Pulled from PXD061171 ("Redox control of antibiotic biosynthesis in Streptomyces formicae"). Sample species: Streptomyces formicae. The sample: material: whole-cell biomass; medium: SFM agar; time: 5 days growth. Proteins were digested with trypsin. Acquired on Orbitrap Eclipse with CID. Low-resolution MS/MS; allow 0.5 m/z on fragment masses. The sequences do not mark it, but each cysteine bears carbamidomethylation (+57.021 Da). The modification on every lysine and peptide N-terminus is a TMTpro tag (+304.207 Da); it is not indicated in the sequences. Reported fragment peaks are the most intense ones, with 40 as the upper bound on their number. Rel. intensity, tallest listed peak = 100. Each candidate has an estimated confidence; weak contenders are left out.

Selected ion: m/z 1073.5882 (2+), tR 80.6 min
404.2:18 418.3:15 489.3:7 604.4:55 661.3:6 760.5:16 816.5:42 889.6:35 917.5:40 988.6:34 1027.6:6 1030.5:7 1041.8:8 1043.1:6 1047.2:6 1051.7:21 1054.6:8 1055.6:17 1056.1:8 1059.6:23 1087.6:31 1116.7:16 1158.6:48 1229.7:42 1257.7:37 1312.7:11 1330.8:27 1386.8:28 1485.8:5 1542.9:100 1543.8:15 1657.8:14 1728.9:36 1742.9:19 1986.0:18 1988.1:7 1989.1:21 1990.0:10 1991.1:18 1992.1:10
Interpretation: IADGVEVAGITPSLDAASR [confident, 99%]
Formula: C86[13C]7H157N23[15N]2O32 | Monoisotopic mass: 2145.1602 Da | Share of listed intensity explained: 81% | Species: Streptomyces formicae | Measured neutral mass: 2145.162 Da
Peak labels:
* 404.2 = y4
* 418.3 = b1
* 489.3 = b2
* 604.4 = b3
* 661.3 = b4
* 760.5 = b5
* 816.5 = y8
* 889.6 = b6
* 917.5 = y9
* 988.6 = b7
* 1030.5 = y10
* 1059.6 = b8
* 1087.6 = y11
* 1116.7 = b9
* 1158.6 = y12
* 1229.7 = b10
* 1257.7 = y13
* 1312.7 = b11-H2O
* 1330.8 = b11
* 1386.8 = y14
* 1485.8 = y15
* 1542.9 = y16
* 1543.8 = y16 iso1
* 1657.8 = y17
* 1728.9 = y18
* 1742.9 = b15